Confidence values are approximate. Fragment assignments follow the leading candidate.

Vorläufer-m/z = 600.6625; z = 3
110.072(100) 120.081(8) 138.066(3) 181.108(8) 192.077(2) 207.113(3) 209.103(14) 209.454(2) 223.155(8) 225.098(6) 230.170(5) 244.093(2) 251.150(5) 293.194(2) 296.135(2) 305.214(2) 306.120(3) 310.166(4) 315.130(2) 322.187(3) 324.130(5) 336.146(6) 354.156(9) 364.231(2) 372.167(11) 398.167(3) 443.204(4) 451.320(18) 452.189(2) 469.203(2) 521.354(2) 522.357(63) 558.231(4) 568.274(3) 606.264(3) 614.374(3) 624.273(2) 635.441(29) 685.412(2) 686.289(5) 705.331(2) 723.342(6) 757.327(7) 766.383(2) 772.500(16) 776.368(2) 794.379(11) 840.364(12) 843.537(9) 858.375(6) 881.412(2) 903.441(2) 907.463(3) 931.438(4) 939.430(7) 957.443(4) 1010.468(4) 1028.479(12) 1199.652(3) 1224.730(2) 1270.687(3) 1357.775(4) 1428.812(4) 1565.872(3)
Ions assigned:
ion	m/z
y1 +K[TMTpro]	451.320
y2 +A	522.357
y3 +I	635.441
y4 +H	772.500
y5 +A	843.537
y10	1357.775
y11 +A	1428.812
y12 +H	1565.872
b3 +FSH	372.167
b4 +A	443.204
b5 +D	558.231
b6 +Q	686.289
b7 +A	757.327
b8 +T	858.375
b9 +V	957.443
b10 +A	1028.479
y9-H2O	1224.730
b3-H2O	354.156
b8-H2O	840.364
b9-H2O	939.430
b10-H2O	1010.468
a2	207.113
internal-HA-CO	181.108
internal-HA	209.103
internal-HI-CO	223.155
internal-SH	225.098
internal-DQ	244.093
internal-HI	251.150
internal-SHA	296.135
internal-ADQ	315.130
internal-AHI	322.187
internal-HAD	324.130
internal-HADQ	452.189
imm(H)	110.072
imm(F)	120.081
tag ion	305.214
Putative peptide: FSHADQATVAHIAK[TMTpro] (prob. 99%)
PTMs: a TMTpro tag on K14 | Bonds covered: 12 of 13 | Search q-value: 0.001 | Precursor neutral mass: 1798.966 Da | Residues whose order the peaks leave open: F1-S2

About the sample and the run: Sample: Python bivittatus. The study asks how post-prandial cardiac hypertrophy in Burmese pythons regresses during fasting after a meal. Python ventricular tissue from several feeding timepoints (2 pythons per timepoint, 2 preparations per ventricle) was profiled by TMT-based proteomics alongside transcriptomics, and FoxO1 function was tested in cultured cardiomyocytes treated with post-fed python plasma. Digested with trypsin. Spectra were acquired on Q Exactive HF-X. Fragment peaks have been charge-reduced to 1+ wherever their charge could be determined.